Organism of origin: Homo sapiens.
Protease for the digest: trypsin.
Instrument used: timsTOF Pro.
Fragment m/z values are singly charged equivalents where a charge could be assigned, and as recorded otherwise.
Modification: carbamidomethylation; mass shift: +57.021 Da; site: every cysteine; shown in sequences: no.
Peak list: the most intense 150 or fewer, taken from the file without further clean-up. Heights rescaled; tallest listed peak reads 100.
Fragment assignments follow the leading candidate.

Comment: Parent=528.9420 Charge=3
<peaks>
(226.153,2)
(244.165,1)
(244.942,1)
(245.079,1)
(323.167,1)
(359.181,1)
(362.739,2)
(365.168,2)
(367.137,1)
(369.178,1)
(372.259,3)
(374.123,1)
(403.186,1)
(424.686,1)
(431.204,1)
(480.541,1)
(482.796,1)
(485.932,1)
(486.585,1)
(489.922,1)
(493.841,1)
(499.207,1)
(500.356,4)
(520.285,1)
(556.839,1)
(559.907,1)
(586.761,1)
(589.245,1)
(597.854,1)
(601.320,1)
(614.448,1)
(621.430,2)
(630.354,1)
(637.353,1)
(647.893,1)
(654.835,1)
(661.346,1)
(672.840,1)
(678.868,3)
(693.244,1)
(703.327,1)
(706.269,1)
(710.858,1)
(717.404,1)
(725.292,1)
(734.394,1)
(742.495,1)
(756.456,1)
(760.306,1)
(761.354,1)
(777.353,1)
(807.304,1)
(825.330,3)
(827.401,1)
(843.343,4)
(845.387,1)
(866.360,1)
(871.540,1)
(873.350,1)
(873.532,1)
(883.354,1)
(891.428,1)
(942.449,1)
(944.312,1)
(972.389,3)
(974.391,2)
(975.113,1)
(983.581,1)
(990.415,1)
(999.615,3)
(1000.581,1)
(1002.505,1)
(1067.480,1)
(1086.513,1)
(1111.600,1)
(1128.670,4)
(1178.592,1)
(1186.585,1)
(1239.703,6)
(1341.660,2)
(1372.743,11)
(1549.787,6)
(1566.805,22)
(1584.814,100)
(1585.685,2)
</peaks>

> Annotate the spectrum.
1584.814 prec+ | 1372.743 y11+ | 1239.703 y10-H2O+ | 1128.670 y9+ | 843.343 b7+ | 500.356 y4+ | 972.389 b8+ | 999.615 y8+ | 825.330 b7-H2O+ | 372.259 y3+ | 1341.660 b11+ | 362.739 y6-H2O++ | 710.858 b12-H2O++ | 871.540 y7+ | 742.495 y6+ | 244.165 y2+

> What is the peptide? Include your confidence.
1. [Gln->pyro-Glu]-QTDEEKEELKKPK (very high)

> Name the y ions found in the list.
y2, y3, y4, y6, y7, y8, y9 and y11.

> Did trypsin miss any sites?
2, after K6 and K10.

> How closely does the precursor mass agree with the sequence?
The calculated m/z comes out at 528.9420, for an error of -0.1 ppm.

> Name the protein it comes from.
Adipocyte enhancer-binding protein 1 (AEBP1, Q8IUX7), residues 331 to 343.